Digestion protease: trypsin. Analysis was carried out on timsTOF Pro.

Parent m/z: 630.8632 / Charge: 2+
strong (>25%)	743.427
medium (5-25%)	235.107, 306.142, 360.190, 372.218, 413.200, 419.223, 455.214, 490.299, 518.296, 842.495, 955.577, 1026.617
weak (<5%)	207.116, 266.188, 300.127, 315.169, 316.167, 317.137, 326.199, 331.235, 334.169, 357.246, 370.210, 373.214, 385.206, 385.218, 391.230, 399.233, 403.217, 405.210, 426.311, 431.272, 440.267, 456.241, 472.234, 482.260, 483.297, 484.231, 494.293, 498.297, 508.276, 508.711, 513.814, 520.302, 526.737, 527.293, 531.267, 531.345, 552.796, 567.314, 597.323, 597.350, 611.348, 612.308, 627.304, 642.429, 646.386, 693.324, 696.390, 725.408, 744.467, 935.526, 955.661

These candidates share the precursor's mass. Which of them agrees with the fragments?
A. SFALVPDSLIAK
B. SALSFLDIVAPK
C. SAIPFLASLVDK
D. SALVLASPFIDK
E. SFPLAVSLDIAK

A
Matching b and y ions: 12 for A, 0 for B, 0 for C, 0 for D and 5 for E.

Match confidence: 0.99
Assignments: 235.107 = b2 | 306.142 = b3 | 331.235 = y3 | 372.218 = y7^2 | 391.230 = a4 | 413.200 = int(PDSL) | 419.223 = b4 | 490.299 = a5 | 513.814 = y10^2 | 518.296 = b5 | 531.345 = y5 | 597.323 = int(PDSLIA) | 725.408 = y7-H2O | 743.427 = y7 | 842.495 = y8 | 955.577 = y9 | 1026.617 = y10